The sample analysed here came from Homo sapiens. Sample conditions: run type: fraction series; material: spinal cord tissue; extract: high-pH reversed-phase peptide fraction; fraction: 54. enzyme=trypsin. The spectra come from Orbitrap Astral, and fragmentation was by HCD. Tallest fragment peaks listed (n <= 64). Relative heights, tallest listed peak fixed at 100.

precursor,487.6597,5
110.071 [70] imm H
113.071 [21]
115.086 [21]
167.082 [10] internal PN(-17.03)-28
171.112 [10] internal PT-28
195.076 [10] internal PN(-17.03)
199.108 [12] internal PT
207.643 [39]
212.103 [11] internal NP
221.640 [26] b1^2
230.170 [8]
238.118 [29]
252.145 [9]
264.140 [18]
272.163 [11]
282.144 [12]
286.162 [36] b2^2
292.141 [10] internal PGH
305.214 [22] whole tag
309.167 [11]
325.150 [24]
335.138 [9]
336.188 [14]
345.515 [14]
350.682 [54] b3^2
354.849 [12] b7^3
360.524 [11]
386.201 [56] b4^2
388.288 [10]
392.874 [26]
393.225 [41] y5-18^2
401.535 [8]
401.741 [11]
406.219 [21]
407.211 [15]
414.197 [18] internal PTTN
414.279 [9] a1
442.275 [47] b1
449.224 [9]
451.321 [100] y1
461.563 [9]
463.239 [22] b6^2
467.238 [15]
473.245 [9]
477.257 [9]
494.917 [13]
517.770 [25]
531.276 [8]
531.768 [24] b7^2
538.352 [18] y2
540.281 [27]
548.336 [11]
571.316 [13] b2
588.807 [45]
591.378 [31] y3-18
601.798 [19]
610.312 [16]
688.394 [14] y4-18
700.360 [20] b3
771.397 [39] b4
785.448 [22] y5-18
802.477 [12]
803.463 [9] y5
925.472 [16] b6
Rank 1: (+304.21)-HEEAPGHRPTTNPN(-17.03)ASK(+304.21) - 45% or (+304.21)-HEEAPGHRPTTN(-17.03)PNASK(+304.21) - 25%
Positional isomers that this scan does not fully resolve.
Precursor neutral mass: 2433.262 Da